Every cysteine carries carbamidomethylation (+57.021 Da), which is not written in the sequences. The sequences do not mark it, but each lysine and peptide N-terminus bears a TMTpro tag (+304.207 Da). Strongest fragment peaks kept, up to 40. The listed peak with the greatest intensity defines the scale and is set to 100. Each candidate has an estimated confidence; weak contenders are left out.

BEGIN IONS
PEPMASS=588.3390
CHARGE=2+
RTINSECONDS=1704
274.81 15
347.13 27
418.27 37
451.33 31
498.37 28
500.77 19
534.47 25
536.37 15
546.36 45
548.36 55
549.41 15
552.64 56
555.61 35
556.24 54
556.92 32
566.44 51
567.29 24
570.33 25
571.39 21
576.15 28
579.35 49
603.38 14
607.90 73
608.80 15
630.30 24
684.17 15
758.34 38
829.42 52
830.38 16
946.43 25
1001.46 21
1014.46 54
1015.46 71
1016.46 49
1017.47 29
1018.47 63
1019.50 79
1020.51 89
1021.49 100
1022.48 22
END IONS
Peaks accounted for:
347.13,y3
630.30,y6
758.34,y7
418.27,b1
546.36,b2
603.38,b3
829.42,b5
1001.46,b7
579.35,p-H2O^2
830.38,b5 M+1
Proposed sequence: LQGPETAR
Posterior probability: 98%
Modified residues: only the fixed ones
Formula: C44[13C]7H87N13[15N]2O16
Calculated monoisotopic mass: 1174.6631 Da
Explained intensity: 21%
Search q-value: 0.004
Protein: Glycerol-3-phosphate dehydrogenase [NAD(+)], cytoplasmic (GPD1, P21695)
Residues: 297-304
Measured neutral mass: 1174.663 Da
Order not shown by the fragments: P4-E5, T6-A7

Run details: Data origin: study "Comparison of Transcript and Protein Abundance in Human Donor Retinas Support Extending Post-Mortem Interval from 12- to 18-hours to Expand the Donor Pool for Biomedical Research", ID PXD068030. Sample organism: Homo sapiens. The sample: material: retina (macular punch inferior to fovea); mixed in multiplex: post-mortem interval 12 h and 18 h, 7 donors; fraction: high pH fraction 20% acetonitrile. The protein sample was treated with trypsin for digestion. How were the spectra acquired? On Orbitrap Eclipse, using CID. Expect fragment mass errors of up to 0.5 m/z.